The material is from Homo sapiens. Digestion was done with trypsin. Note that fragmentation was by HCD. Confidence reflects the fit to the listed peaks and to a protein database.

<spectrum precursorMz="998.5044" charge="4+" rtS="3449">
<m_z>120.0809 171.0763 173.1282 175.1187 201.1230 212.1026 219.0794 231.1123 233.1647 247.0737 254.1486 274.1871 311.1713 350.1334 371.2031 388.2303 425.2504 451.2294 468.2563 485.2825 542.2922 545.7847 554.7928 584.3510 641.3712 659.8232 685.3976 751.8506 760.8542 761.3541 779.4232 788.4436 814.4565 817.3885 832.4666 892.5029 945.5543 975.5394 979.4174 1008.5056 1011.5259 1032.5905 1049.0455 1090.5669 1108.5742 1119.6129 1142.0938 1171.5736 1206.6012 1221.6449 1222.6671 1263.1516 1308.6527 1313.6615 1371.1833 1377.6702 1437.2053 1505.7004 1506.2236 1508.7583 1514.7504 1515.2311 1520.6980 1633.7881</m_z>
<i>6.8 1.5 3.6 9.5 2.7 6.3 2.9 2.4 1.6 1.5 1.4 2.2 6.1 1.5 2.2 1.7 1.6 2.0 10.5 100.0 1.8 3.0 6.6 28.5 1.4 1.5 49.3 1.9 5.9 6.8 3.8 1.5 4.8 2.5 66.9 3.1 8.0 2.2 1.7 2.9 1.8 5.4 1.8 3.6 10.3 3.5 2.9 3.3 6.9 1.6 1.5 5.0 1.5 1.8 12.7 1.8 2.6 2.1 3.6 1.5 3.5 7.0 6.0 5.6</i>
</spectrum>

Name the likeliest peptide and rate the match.
1. LSAQAALSHEYFSDLPPRLWELTDMSSIFTVPNVR: confident, 99%

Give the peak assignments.
485.2825 -> y(4), 832.4666 -> y(7), 685.3976 -> y(6), 584.3510 -> y(5), 1371.1833 -> b(24)++, 468.2563 -> y(4)-NH3, 175.1187 -> y(1), 945.5543 -> y(8), 1515.2311 -> b(27)-NH3++, 1206.6012 -> b(21)++, 120.0809 -> imm. F, 761.3541 -> b(14)++ isotope, 212.1026 -> int PN, 311.1713 -> int VPN, 1520.6980 -> b(14), 760.8542 -> b(14)++, 1633.7881 -> b(15), 1032.5905 -> y(9), 1263.1516 -> b(22)++, 814.4565 -> y(7)-H2O, 779.4232 -> int PPRLWE, 173.1282 -> a(2), 1119.6129 -> y(10), 1171.5736 -> b(11), 1008.5056 -> b(10), 219.0794 -> int MS, 201.1230 -> b(2), 817.3885 -> b(15)++, 371.2031 -> y(3)-NH3, 274.1871 -> y(2), 751.8506 -> b(14)-H2O++, 542.2922 -> b(6), 1049.0455 -> b(19)++, 1313.6615 -> b(23)++, 388.2303 -> y(3), 659.8232 -> b(12)++, 350.1334 -> int FSD, 247.0737 -> int DM, 254.1486 -> b(3)-H2O

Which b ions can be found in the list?
b2, b6, b10, b11, b12, b14, b15, b19, b21, b22, b23 and b24.

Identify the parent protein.
Cyclin-dependent kinase 14 (CDK14, O94921), residues 408 to 442.

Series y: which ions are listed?
y1, y2, y3, y4, y5, y6, y7, y8, y9 and y10.